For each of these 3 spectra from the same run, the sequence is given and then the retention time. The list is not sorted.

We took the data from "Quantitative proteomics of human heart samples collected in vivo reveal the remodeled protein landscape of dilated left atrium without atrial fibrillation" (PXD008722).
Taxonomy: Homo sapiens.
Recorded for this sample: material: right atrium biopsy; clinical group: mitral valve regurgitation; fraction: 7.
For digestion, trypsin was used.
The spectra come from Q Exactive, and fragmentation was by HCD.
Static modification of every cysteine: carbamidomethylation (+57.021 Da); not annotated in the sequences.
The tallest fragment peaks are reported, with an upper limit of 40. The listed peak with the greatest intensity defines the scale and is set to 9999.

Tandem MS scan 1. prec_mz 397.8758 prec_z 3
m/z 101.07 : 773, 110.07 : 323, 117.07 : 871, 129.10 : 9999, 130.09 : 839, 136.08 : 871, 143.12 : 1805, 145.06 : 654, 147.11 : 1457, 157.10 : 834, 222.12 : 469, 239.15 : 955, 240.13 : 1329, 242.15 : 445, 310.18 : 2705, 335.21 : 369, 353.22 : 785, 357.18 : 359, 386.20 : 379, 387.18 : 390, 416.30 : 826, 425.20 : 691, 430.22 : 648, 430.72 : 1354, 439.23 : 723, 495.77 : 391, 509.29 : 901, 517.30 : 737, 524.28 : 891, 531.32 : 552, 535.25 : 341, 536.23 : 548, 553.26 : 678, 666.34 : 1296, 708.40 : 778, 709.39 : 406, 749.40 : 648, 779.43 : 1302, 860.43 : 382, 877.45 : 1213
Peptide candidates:
1) GSGIQW(diox)DLRK, high
Fragment matches: imm Q = 101.07; a2+ = 117.07; y1-H2O+ = 129.10; y1-NH3+ = 130.09; b2+ = 145.06; y1+ = 147.11; internal SGIQ = 386.20; y3+ = 416.30; y6-H2O++ = 430.22; y6-NH3++ = 430.72; y6++ = 439.23; y7++ = 495.77; y8++ = 524.28; y4+ = 531.32; y5+ = 749.40; y6-NH3+ = 860.43; y6+ = 877.45
RT: 24.6 min

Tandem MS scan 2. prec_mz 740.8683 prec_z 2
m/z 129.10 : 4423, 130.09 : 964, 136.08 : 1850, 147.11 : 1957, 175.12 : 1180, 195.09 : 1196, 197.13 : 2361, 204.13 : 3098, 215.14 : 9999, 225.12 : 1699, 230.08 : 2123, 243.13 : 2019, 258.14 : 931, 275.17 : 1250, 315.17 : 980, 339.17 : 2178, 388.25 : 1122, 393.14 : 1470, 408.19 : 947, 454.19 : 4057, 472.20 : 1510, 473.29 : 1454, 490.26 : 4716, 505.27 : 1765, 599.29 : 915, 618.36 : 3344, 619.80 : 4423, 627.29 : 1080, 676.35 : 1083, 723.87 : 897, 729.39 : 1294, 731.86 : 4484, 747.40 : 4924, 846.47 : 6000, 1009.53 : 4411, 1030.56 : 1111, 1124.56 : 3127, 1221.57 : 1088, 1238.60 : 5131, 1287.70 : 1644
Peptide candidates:
1) Q(deam)INDYVEKGTQGK, very high
Fragment matches: y1-H2O+ = 129.10; y1-NH3+ = 130.09; imm Y = 136.08; y1+ = 147.11; y2+ = 204.13; a2+ = 215.14; b2-H2O+ = 225.12; internal ND = 230.08; b2+ = 243.13; internal EK = 258.14; y3-NH3+ = 315.17; b3-H2O+ = 339.17; internal NDY = 393.14; b4-H2O+ = 454.19; b4+ = 472.20; y5+ = 490.26; y9++ = 505.27; y6+ = 618.36; y11++ = 619.80; y12++ = 676.35; y7-H2O+ = 729.39; prec-H2O++ = 731.86; y7+ = 747.40; y8+ = 846.47; y9+ = 1009.53; y10+ = 1124.56; y11-NH3+ = 1221.57; y11+ = 1238.60
RT: 19.3 min

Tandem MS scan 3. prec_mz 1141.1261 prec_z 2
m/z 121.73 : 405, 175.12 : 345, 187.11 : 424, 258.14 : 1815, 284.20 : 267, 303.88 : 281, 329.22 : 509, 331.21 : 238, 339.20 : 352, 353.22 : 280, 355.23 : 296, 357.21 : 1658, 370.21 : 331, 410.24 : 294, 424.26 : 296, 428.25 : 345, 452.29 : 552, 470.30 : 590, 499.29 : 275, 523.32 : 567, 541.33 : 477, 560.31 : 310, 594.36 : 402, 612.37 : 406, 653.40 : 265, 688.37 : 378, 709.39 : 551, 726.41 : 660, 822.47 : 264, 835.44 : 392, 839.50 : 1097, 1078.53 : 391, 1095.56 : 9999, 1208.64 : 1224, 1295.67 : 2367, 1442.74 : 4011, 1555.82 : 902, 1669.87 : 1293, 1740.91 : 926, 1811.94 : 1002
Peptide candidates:
1) SVAVIAANIFSIPYFQQTGVR, very high
Fragment matches: y1+ = 175.12; b2+ = 187.11; b3+ = 258.14; internal AVI = 284.20; a4+ = 329.22; y3+ = 331.21; b4-H2O+ = 339.20; internal AVIA = 355.23; b4+ = 357.21; internal IAAN = 370.21; b5-H2O+ = 452.29; b5+ = 470.30; b6-H2O+ = 523.32; b6+ = 541.33; y5+ = 560.31; b7-H2O+ = 594.36; b7+ = 612.37; y6+ = 688.37; b8-NH3+ = 709.39; b8+ = 726.41; b9-NH3+ = 822.47; y7+ = 835.44; b9+ = 839.50; y9-NH3+ = 1078.53; y9+ = 1095.56; y10+ = 1208.64; y11+ = 1295.67; y12+ = 1442.74; y13+ = 1555.82; y14+ = 1669.87; y15+ = 1740.91; y16+ = 1811.94
RT: 57.2 min